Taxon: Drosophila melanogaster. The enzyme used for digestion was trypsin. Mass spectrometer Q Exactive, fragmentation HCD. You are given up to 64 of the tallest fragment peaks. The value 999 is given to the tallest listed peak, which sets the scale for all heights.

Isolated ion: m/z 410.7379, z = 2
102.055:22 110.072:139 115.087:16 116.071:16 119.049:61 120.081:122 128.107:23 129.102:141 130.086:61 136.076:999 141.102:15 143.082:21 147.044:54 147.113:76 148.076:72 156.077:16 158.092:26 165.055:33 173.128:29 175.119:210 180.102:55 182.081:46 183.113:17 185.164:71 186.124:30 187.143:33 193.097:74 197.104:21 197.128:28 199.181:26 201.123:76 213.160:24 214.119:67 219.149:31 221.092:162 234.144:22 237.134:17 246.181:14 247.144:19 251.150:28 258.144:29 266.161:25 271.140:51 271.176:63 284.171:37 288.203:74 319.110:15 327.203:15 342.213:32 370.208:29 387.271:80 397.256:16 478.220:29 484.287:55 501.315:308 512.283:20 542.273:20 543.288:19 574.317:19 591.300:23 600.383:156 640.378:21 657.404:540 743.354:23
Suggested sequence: YGVNVIR
Reliability: 99%
Close rivals: n/a
Modified residues: none
Error: +1.2 ppm
Precursor neutral mass: 819.461 Da
Ion assignments:
102.055 22 ?
110.072 139 ?
115.087 16 ?
116.071 16 ?
119.049 61 ?
120.081 122 ?
128.107 23 ?
129.102 141 ?
130.086 61 ?
136.076 999 imm Y
141.102 15 ?
143.082 21 ?
147.044 54 ?
147.113 76 ?
148.076 72 ?
156.077 16 ?
158.092 26 y1-NH3
165.055 33 ?
173.128 29 ?
175.119 210 y1
180.102 55 ?
182.081 46 ?
183.113 17 ?
185.164 71 internal VI-CO
186.124 30 internal VN-CO
187.143 33 ?
193.097 74 a2
197.104 21 ?
197.128 28 ?
199.181 26 ?
201.123 76 ?
213.160 24 internal VI
214.119 67 internal VN
219.149 31 ?
221.092 162 b2
234.144 22 ?
237.134 17 ?
246.181 14 ?
247.144 19 ?
251.150 28 ?
258.144 29 ?
266.161 25 ?
271.140 51 internal GVN
271.176 63 y2-NH3
284.171 37 ?
288.203 74 y2
319.110 15 ?
327.203 15 internal NVI
342.213 32 ?
370.208 29 internal GVNV
387.271 80 y3
397.256 16 ?
478.220 29 ?
484.287 55 y4-NH3
501.315 308 y4
512.283 20 ?
542.273 20 ?
543.288 19 ?
574.317 19 ?
591.300 23 ?
600.383 156 y5
640.378 21 y6-NH3
657.404 540 y6
743.354 23 ?